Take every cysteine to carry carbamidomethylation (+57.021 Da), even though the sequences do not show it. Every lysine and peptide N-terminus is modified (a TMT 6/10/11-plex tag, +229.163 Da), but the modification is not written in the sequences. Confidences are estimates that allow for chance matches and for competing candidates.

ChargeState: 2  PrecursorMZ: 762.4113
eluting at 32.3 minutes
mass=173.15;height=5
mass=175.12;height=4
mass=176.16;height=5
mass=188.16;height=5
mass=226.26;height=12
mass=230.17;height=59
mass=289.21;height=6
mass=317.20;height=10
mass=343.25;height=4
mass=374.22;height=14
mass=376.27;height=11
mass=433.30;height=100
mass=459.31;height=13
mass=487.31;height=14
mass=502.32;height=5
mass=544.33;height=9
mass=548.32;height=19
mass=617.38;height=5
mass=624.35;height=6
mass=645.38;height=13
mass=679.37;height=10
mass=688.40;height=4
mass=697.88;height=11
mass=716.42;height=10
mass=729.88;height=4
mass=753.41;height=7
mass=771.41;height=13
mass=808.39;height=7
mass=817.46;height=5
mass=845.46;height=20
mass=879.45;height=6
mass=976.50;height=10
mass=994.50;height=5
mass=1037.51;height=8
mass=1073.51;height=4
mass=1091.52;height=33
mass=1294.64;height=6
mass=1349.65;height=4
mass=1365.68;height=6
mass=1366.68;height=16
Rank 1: SGLGTAEMN[+0.9840]GK
Assignment confidence: near certain, 99%
Molecular formula: C58[13C]8H112N14[15N]2O22S
Error: +0.9 ppm
Share of listed intensity explained: 77%
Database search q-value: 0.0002
Source protein: Influenza virus NS1A-binding protein (IVNS1ABP, Q9Y6Y0)
Species: Homo sapiens
Measured neutral mass: 1522.808 Da
Stretches of unproven order: none
Fragment matches:
433.30 → y2
230.17 → whole tag
1091.52 → b9
845.46 → b7
548.32 → y3
487.31 → b3
374.22 → b2
645.38 → b5
459.31 → a3
376.27 → y1
716.42 → b6
679.37 → y4
317.20 → b1
976.50 → b8
544.33 → b4
1037.51 → y8
753.41 → precursor-H2O++
808.39 → y5
289.21 → a1
879.45 → y6
817.46 → a7
617.38 → a5
1073.51 → b9-H2O

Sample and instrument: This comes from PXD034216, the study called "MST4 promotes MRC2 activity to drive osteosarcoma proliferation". Source species: Homo sapiens. Conditions of this sample: strain: SaOS-2; material: osteosarcoma cells; tmt mix: MST4 overexpression and empty vector control, three replicates each. Digestion of the proteins employed trypsin. Recorded with HCD fragmentation (instrument: Orbitrap Fusion).